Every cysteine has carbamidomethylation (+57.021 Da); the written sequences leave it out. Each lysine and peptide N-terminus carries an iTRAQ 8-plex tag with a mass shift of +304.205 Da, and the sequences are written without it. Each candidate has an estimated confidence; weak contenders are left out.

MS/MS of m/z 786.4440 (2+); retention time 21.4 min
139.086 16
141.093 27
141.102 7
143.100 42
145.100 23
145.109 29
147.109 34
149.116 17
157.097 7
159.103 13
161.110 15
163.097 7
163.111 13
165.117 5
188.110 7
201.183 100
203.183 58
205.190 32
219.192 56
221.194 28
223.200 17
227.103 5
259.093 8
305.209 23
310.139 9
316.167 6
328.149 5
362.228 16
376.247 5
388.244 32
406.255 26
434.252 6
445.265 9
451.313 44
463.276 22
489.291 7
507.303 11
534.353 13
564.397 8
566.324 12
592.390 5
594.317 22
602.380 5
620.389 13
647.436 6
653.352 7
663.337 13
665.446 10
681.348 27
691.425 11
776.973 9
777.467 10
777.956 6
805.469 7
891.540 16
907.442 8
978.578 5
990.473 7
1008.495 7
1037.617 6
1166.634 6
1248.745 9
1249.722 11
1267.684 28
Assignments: 305.209 [whole tag], 310.139 [internal PET-H2O], 328.149 [internal PET], 406.255 [b1], 445.265 [b2-H2O], 451.313 [y1], 463.276 [b2], 564.397 [y2], 566.324 [a3], 594.317 [b3], 647.436 [y3-H2O], 653.352 [a4], 663.337 [b4-H2O], 665.446 [y3], 681.348 [b4], 777.467 [y4-NH3], 891.540 [y5], 907.442 [b6], 978.578 [y6], 990.473 [b7-H2O], 1008.495 [b7], 1166.634 [y8]
Candidates, best first:
1. TGMSPETLK (confidence 99%)
Chemical formula: C54[13C]14H118N16[15N]2O21S | Precursor mass error: -7.3 ppm | Explained intensity: 28% | Backbone bonds with an ion: 7 of 8 | Source protein: Alpha-1,4 glucan phosphorylase (MAE_20180, B0JXL3) | Protein positions: 25-33 | Protein's organism: Microcystis aeruginosa | Observed mass: 1570.873 Da | Order not fixed by the main ion series: P5-E6

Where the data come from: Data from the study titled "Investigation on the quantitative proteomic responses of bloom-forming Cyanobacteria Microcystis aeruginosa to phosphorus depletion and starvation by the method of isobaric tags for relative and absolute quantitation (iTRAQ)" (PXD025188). The sample is from Microcystis aeruginosa. Experimental condition: strain: FACHB-905; material: cells; medium: BG-11 with varied phosphorus; time: 7 days; mixed conditions: phosphorus 5.4 mg/L (2 replicates), 0.054 mg/L (3 replicates), 0 mg/L (3 replicates); fraction: SCX fraction 7. Enzymatic digestion was performed using trypsin. Fragment spectra were generated by HCD and measured on Q Exactive HF.